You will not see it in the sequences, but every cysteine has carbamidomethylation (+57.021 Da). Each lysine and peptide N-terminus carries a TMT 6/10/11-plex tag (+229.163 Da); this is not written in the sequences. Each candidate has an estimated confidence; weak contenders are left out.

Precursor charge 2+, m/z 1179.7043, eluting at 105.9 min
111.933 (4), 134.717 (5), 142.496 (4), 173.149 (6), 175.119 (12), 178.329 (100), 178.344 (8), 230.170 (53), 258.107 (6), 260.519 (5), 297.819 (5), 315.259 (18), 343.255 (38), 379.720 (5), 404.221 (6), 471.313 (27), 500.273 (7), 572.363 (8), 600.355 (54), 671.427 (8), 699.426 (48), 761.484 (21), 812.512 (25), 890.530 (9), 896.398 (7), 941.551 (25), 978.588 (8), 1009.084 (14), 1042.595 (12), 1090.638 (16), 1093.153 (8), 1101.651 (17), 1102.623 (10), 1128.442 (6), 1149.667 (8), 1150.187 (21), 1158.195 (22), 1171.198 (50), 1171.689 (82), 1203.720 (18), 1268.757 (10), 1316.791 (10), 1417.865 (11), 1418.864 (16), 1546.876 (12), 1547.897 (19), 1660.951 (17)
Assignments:
* 175.119 = y(1)
* 404.221 = y(3)
* 761.484 = y(4)
* 890.530 = y(5)
* 1090.638 = y(7)
* 1203.720 = y(8)
* 1316.791 = y(9)
* 1417.865 = y(10)
* 1546.876 = y(11)
* 343.255 = b(1)
* 471.313 = b(2)
* 600.355 = b(3)
* 699.426 = b(4)
* 812.512 = b(5)
* 941.551 = b(6)
* 1042.595 = b(7)
* 1268.757 = b(9)
* 315.259 = a(1)
* 572.363 = a(3)
* 671.427 = a(4)
* 1171.198 = p-NH3 2+
* 258.107 = internal-QE
* 230.170 = intact tag
* 1418.864 = y(10) isotope
Possible sequences:
  LQEVIETLLSLEKQTR | 0.99
PTMs: only the fixed ones; Chemical formula: C99[13C]8H186N24[15N]2O32; Theoretical neutral mass: 2357.3936 Da; Share of listed intensity explained: 57%; Bonds covered: 13 of 15; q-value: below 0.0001; Protein: 26S proteasome non-ATPase regulatory subunit 12 (PSMD12, O00232); Protein positions: 40-55; Organism: Homo sapiens; Neutral mass: 2357.394 Da

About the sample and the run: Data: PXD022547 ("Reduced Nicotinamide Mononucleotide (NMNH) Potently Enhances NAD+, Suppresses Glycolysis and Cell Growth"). In terms of species, the sample is from Homo sapiens. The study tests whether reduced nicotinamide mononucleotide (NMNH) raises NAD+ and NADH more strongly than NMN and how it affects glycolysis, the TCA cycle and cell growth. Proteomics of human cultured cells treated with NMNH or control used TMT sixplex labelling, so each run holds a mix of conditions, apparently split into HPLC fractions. Experimental condition: material: cultured cells. Digest: trypsin. Recorded with HCD fragmentation (instrument: Orbitrap Fusion Lumos).